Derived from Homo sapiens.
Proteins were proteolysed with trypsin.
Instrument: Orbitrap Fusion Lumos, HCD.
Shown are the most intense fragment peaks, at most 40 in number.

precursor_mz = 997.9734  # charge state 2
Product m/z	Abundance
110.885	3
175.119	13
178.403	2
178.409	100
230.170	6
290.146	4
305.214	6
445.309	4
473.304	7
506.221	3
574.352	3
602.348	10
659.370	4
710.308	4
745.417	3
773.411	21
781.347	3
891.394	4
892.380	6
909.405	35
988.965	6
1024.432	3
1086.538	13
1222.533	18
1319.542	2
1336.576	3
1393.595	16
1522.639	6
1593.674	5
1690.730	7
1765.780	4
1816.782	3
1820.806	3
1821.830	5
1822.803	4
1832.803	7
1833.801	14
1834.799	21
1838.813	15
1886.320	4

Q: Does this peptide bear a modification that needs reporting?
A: Reportable modification: yes; a TMTpro tag on the N-terminus.

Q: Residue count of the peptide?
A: 16 residues in total.

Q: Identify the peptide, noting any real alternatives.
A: [+304.2071]-PAEGNPTDQAGFSEDR, 0.99

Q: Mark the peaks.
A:
mz,ion
909.405,y(8)
773.411,b(5)
1222.533,y(11)
1393.595,y(13)
1086.538,b(8)
175.119,y(1)
602.348,b(3)
473.304,b(2)
892.380,y(8)-NH3
1522.639,y(14)
988.965,prec-H2O++
305.214,intact tag
1593.674,y(15)
290.146,y(2)
710.308,y(6)
659.370,b(4)
445.309,a(2)
891.394,y(8)-H2O
1336.576,y(12)
745.417,a(5)
1024.432,y(9)
506.221,y(4)
781.347,y(7)
574.352,a(3)
1319.542,y(12)-NH3

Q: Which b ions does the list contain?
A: b2, b3, b4, b5 and b8.

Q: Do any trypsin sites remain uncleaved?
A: There are none.

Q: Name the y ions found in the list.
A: y1, y2, y4, y6, y7, y8, y9, y11, y12, y13, y14 and y15.

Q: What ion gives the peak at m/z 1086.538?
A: Assignment for m/z 1086.538: b(8), i.e. the first 8 residues (PAEGNPTD), charge 1+.